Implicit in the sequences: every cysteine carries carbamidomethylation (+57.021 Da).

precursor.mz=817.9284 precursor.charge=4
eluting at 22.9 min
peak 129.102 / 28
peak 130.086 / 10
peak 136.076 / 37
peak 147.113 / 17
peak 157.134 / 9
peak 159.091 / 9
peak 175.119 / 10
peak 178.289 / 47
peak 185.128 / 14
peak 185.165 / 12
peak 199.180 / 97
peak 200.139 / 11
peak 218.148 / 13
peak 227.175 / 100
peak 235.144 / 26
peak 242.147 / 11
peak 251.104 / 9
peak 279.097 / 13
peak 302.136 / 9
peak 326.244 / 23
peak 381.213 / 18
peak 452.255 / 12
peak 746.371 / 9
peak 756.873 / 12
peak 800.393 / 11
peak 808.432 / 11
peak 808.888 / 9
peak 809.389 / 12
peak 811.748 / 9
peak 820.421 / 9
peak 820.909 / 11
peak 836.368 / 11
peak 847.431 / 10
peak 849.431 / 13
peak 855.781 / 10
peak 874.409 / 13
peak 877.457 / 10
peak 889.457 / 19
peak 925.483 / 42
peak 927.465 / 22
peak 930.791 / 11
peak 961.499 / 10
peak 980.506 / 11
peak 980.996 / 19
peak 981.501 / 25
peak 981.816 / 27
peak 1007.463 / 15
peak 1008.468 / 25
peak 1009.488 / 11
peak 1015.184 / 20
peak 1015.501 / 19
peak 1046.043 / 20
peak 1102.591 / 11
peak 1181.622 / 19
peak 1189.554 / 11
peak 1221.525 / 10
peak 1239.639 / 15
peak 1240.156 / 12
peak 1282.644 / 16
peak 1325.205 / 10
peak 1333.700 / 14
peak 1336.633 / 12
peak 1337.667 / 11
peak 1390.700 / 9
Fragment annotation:
147.113 y1
218.148 y2
381.213 y3
452.255 y4
874.409 y7
1189.554 y10
820.421 y14++
925.483 y16++
1046.043 y18++
1102.591 y19++
1181.622 y21++
1282.644 y23++
1390.700 y25++
927.465 y25+++
981.816 y26+++
227.175 b2
326.244 b3
129.102 y1-H2O
130.086 y1-NH3
200.139 y2-H2O
980.506 y17-H2O++
980.996 y17-NH3++
199.180 a2
242.147 internal-LQ
251.104 internal-YD-CO
279.097 internal-YD
136.076 Y immonium
981.501 y17-NH3++ 13C
Assignment: LLVYDTSDGTLLQPLKGHKDTVYCVAYAK
Assignment confidence: very strong, 99%
Mods: only the fixed ones
Precursor mass error: -0.1 ppm
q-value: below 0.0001
Protein: Intraflagellar transport protein 122 homolog (Ift122, Q6NWV3)
Location: 35-63

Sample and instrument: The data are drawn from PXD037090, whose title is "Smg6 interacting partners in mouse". Biological source: Mus musculus. Adult mouse testis lysate in nondenaturing buffer; IP with anti-SMG6, anti-SMG7 or rabbit IgG on Dynabeads Protein G; washed; nanoLC (C18, 30 min gradient) Orbitrap MS with HCD data-dependent acquisition. Sample conditions: material: chromatoid body from testis; genotype: Smg6 germ-cell conditional knockout (Ngn3-Cre); extract: DDX4 immunoprecipitation (chromatoid body isolation). Proteolysis: trypsin. Acquisition: HCD on LTQ Orbitrap Elite.